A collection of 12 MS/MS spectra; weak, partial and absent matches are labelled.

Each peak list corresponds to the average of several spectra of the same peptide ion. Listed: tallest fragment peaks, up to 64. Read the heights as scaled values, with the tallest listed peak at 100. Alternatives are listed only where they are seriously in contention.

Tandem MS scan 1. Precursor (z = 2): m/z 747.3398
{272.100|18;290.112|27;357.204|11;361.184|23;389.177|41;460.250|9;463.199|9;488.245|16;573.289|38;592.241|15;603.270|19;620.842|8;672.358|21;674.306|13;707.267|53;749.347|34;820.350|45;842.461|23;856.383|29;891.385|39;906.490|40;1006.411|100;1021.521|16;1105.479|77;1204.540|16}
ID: MSAVVDALDEC(cam)QR, probability 99%
Residues whose order the peaks leave open: M1-A3, C11-R13
Peaks accounted for:
272.100 → b3-H2O
290.112 → b3
357.204 → SAVV internal
361.184 → a4
389.177 → b4
460.250 → a5
463.199 → y3
488.245 → b5
592.241 → y4
603.270 → b6
674.306 → b7
707.267 → y5
820.350 → y6
891.385 → y7
1006.411 → y8
1105.479 → y9
1204.540 → y10

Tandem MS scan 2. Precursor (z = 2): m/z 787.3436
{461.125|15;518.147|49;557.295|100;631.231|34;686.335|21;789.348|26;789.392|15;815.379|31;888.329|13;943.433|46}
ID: (ac)-MDDGGIQEEPPSTR, probability 90%
Residues whose order the peaks leave open: M1-G4, P10-R14
Peaks accounted for:
461.125 → b4
518.147 → b5
557.295 → y5
631.231 → b6
686.335 → y6
815.379 → y7
888.329 → b8
943.433 → y8

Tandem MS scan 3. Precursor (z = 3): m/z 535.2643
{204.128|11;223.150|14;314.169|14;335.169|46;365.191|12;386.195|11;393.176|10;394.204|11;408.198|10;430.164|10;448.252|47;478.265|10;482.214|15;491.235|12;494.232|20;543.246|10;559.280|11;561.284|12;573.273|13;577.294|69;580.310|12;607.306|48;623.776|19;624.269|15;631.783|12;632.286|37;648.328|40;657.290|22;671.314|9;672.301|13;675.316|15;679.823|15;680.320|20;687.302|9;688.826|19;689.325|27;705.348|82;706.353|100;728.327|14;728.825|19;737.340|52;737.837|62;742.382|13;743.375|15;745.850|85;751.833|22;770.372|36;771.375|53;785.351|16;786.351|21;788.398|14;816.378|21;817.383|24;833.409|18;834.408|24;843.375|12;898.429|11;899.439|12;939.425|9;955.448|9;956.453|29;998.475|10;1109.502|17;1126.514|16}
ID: LNIHEYQ(deam)GAELMGK, probability 99%
Residues whose order the peaks leave open: G13-K14
Peaks accounted for:
204.128 → y2
314.169 → AEL internal
335.169 → y3
365.191 → NIH internal
430.164 → HEY internal
448.252 → y4
478.265 → b4
494.232 → NIHE internal
543.246 → IHEY internal
559.280 → y5-H2O
577.294 → y5
607.306 → b5
623.776 → y11-NH3 2+
624.269 → y11-NH3 2+ 13C
632.286 → y11 2+
648.328 → y6
679.823 → y12-H2O 2+
680.320 → y12-NH3 2+
688.826 → y12 2+
689.325 → y12 2+ 13C
705.348 → y7
737.340 → y13-NH3 2+
737.837 → y13-NH3 2+ 13C
742.382 → a6
745.850 → y13 2+
770.372 → b6
816.378 → y8-H2O
817.383 → y8-NH3
834.408 → y8
899.439 → b7
939.425 → b8-NH3
956.453 → b8
1109.502 → y10-NH3
1126.514 → y10

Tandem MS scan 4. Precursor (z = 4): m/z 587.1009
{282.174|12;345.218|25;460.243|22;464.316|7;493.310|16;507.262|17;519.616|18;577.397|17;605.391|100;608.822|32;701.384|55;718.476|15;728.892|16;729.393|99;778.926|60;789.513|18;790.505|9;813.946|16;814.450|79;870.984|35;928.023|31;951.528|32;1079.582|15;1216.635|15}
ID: PAIPILLAVGAIHQHLIQN(deam)GLR, probability 99%
Residues whose order the peaks leave open: P1-I3, P4-L6, G10-I12, H15-L16, I17-Q18, G20-R22
Peaks accounted for:
282.174 → b3
345.218 → y3
460.243 → y4
519.616 → y14 3+
577.397 → a6
605.391 → b6
608.822 → y10 2+
701.384 → y6
718.476 → b7
729.393 → y13 2+
778.926 → y14 2+
789.513 → b8
790.505 → b8 13C
870.984 → y16 2+
951.528 → y8
1079.582 → y9
1216.635 → y10

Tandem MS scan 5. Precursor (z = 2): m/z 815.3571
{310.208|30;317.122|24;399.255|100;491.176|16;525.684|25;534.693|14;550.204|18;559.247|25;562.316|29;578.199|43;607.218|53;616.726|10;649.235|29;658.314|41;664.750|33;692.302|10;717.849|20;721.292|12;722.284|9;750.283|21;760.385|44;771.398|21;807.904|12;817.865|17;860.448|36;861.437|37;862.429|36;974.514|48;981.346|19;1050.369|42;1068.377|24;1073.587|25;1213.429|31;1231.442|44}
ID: NM(ox)C(cam)GVATC(cam)ASYPIVA, probability 90%
Residues whose order the peaks leave open: N1-V5, C8-A9, P12-A15
Peaks accounted for:
310.208 → PIV internal
317.122 → C(cam)GV internal
399.255 → y4
550.204 → a5
562.316 → y5
578.199 → b5
649.235 → b6
722.284 → a7
750.283 → b7
981.346 → b9
1050.369 → b10-H2O
1068.377 → b10
1213.429 → b11-H2O
1231.442 → b11

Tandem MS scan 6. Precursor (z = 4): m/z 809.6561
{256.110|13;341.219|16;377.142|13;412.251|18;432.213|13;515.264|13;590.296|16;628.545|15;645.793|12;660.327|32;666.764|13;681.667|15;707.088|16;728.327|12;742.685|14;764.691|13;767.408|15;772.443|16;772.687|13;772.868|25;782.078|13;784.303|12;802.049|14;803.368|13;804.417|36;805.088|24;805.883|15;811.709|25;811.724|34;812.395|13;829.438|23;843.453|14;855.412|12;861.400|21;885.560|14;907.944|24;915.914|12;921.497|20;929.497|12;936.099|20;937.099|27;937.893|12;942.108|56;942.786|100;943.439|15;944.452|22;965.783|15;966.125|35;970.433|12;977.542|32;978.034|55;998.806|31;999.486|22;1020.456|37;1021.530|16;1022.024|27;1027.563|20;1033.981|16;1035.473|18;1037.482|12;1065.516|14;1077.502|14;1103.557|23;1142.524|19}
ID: LQVAPFNTC(cam)YPQLHEHMIQVAVDPSVNK, probability 60% / none of these, probability 40%
Peaks accounted for:
341.219 → b3
412.251 → b4
812.395 → y8-NH3
829.438 → y8
843.453 → y15-H2O 2+
942.108 → y24 3+
965.783 → y25 3+
966.125 → y25 3+ 13C
998.806 → y26 3+
1021.530 → y18 2+
1022.024 → y18 2+ 13C
1033.981 → b17 2+

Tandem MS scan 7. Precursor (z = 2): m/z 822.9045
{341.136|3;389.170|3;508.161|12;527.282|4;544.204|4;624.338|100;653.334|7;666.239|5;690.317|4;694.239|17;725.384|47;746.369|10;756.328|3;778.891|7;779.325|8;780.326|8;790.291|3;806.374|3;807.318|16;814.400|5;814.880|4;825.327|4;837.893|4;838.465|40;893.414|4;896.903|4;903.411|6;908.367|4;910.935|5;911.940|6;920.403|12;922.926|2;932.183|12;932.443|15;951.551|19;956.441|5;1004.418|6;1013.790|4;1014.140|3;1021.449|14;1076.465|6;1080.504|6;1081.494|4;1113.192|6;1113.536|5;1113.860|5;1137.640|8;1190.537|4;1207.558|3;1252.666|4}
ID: NDYDWLLTPPGTPR, probability 99%
Residues whose order the peaks leave open: N1-Y3, P10-R14
Peaks accounted for:
508.161 → b4
527.282 → y5
624.338 → y6
666.239 → a5
694.239 → b5
725.384 → y7
779.325 → a6
780.326 → a6 13C
790.291 → b6-NH3
807.318 → b6
838.465 → y8
920.403 → b7
951.551 → y9
1004.418 → b8-NH3
1021.449 → b8
1252.666 → y11

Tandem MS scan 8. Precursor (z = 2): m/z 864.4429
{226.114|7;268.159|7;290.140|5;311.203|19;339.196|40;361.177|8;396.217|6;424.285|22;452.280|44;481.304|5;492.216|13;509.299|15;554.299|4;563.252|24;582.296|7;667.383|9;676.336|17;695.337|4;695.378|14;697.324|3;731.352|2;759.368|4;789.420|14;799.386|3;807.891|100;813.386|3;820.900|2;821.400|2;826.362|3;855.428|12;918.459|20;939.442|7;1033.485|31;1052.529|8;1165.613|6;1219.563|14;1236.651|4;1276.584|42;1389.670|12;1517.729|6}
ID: LPGAIGWDELLAMADR, probability 99%
Residues whose order the peaks leave open: D15-R16
Peaks accounted for:
226.114 → PGA internal
268.159 → b3
290.140 → y2
311.203 → a4
339.196 → b4
361.177 → y3
396.217 → PGAIG internal
424.285 → a5
452.280 → b5
481.304 → a6
492.216 → y4
509.299 → b6
563.252 → y5
582.296 → PGAIGW internal
667.383 → a7
676.336 → y6
695.337 → y12 2+
695.378 → b7
759.368 → y14 2+
789.420 → y7
799.386 → y15-NH3 2+
807.891 → y15 2+
855.428 → p-H2O 2+
918.459 → y8
939.442 → b9
1033.485 → y9
1052.529 → b10
1165.613 → b11
1219.563 → y10
1236.651 → b12
1276.584 → y11
1389.670 → y12
1517.729 → y14

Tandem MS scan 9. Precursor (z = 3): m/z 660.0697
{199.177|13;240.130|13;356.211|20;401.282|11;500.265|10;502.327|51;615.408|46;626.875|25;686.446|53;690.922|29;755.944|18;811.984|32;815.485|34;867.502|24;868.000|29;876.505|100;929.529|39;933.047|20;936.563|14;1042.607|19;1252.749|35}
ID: LIEIEKPILNEAITIIR, probability 99%
Residues whose order the peaks leave open: I4-E5, P7-I8, I15-R17
Peaks accounted for:
199.177 → a2
356.211 → b3
401.282 → y3
500.265 → EIEK internal
502.327 → y4
615.408 → y5
626.875 → y11 2+
686.446 → y6
690.922 → y12 2+
811.984 → y14 2+
815.485 → y7
867.502 → y15-H2O 2+
868.000 → y15-NH3 2+
876.505 → y15 2+
929.529 → y8
933.047 → y16 2+
936.563 → b8
1042.607 → y9
1252.749 → y11

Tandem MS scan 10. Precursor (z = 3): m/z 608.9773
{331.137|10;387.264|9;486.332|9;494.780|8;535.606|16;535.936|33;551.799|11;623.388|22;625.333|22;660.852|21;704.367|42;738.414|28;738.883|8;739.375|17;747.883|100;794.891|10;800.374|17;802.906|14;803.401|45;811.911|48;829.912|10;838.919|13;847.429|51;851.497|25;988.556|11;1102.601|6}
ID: MAQSSAFNHLDHVVIR, probability 99%
Residues whose order the peaks leave open: V14-R16
Peaks accounted for:
331.137 → b3
387.264 → y3
486.332 → y4
494.780 → y8 2+
551.799 → y9 2+
623.388 → y5
625.333 → y10 2+
660.852 → y11 2+
704.367 → y12 2+
738.414 → y6
738.883 → y13-H2O 2+
739.375 → y13-NH3 2+
747.883 → y13 2+
802.906 → y14-H2O 2+
803.401 → y14-NH3 2+
811.911 → y14 2+
838.919 → y15-NH3 2+
847.429 → y15 2+
851.497 → y7
988.556 → y8
1102.601 → y9

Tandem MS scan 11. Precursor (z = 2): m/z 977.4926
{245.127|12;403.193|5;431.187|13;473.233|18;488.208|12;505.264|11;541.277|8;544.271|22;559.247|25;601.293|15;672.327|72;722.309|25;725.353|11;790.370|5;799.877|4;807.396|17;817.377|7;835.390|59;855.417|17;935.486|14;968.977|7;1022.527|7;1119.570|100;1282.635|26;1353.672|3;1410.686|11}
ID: MIIDAGAYPSPLGYGGFPK, probability 99%
Residues whose order the peaks leave open: M1-I2, I3-D4, P11-L12, G13-Y14, G15-K19
Peaks accounted for:
245.127 → b2
473.233 → b4
505.264 → y5
544.271 → b5
601.293 → b6
672.327 → b7
725.353 → y7
790.370 → y16-NH3 2+
807.396 → a8
817.377 → b8-H2O
835.390 → b8
855.417 → y17 2+
935.486 → y9
968.977 → p-NH3 2+
1022.527 → y10
1119.570 → y11
1282.635 → y12
1353.672 → y13
1410.686 → y14

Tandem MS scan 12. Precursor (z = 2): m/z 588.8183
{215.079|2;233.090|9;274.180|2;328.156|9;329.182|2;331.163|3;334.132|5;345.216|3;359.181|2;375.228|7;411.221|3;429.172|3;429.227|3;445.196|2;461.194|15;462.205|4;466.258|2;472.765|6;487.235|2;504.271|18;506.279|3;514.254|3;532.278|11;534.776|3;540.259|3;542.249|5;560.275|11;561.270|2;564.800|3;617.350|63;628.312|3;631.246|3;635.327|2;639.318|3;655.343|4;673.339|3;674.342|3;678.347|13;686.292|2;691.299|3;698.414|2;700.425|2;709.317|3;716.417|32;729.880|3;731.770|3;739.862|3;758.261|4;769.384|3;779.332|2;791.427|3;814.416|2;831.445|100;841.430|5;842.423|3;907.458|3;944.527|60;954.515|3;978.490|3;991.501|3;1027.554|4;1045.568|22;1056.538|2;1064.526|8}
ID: MTIDVLETVR, probability 99%
Residues whose order the peaks leave open: V9-R10
Peaks accounted for:
215.079 → b2-H2O
233.090 → b2
274.180 → y2
328.156 → b3-H2O
375.228 → y3
429.227 → TIDV internal
461.194 → b4
462.205 → b4 13C
472.765 → y8 2+
487.235 → y4-NH3
504.271 → y4
532.278 → a5
542.249 → b5-H2O
560.275 → b5
561.270 → b5 13C
617.350 → y5
655.343 → b6-H2O
673.339 → b6
698.414 → y6-H2O
716.417 → y6
814.416 → y7-NH3
831.445 → y7
944.527 → y8
1027.554 → y9-H2O
1045.568 → y9

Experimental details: Taxonomy: Zea mays. The experiment used CID for fragmentation.